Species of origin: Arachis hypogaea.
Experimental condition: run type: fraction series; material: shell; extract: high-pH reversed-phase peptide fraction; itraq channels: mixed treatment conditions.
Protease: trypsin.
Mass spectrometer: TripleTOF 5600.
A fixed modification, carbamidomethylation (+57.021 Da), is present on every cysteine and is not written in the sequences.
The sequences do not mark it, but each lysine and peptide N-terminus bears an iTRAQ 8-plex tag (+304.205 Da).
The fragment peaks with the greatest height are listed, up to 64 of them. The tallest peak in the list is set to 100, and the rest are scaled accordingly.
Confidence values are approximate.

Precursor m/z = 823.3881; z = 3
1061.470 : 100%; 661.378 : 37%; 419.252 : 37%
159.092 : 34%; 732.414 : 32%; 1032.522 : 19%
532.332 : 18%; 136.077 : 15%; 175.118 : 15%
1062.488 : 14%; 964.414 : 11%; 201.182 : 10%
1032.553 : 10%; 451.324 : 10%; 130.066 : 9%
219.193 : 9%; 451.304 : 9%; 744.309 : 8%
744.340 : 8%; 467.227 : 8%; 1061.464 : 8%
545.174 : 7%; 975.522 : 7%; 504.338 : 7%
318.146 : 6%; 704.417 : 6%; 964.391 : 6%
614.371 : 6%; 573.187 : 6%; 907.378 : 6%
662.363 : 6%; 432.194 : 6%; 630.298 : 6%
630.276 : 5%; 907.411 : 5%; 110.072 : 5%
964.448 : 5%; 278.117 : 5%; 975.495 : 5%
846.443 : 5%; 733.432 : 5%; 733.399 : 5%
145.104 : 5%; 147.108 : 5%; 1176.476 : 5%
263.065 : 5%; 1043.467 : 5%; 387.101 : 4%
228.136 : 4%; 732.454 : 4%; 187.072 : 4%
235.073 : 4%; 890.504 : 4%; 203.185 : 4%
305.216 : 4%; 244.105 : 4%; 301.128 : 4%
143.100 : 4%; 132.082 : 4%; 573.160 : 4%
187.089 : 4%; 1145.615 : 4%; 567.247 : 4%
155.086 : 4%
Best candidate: NLEAWGGLM(+15.99)DPGYNYYER 0.99
Mass error: +0.1 ppm; Explained intensity: 61%; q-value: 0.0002; Residues the ladder does not order: W5-G6, Y16-E17
Explained peaks: imm. Y = 136.08 | imm. W = 159.09 | y1 = 175.12 | int(GGL) = 228.14 | int(WG) = 244.11 | int(WGG) = 301.13 | int(GLM(+15.99)) = 318.15 | b1 = 419.25 | y3 = 467.23 | a2 = 504.34 | b2 = 532.33 | y4 = 630.30 | b3 = 661.38 | a4 = 704.42 | b4 = 732.41 | y5 = 744.34 | y6 = 907.41 | y7 = 964.41 | b6 = 975.52 | b7 = 1032.55 | y8-H2O = 1043.47 | y8 = 1061.47 | b8 = 1145.62 | y9 = 1176.48